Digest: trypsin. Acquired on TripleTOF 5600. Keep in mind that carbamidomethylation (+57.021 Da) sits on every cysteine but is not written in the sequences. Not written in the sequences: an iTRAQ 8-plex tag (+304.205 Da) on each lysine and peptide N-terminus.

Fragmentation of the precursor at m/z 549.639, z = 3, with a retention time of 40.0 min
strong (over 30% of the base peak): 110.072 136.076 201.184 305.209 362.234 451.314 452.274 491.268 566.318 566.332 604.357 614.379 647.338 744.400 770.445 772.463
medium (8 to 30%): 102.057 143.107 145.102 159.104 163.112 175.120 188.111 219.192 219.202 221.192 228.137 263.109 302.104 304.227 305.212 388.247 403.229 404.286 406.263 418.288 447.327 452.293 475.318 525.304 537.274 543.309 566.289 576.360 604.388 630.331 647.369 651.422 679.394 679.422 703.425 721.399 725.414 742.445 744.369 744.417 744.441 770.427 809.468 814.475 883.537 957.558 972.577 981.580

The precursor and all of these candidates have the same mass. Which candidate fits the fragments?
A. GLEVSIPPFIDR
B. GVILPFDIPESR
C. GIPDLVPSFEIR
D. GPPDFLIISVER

GLEVSIPPFIDR, labeled A.

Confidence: 0.99
Matched peaks: y1 = 175.120; y3 = 403.229; y6 = 744.400; b1 = 362.234; b2 = 475.318; b3 = 604.357; b4 = 703.425; y5-NH3 = 630.331; b5-H2O = 772.463; a2 = 447.327; a3 = 576.360; tag ion = 305.212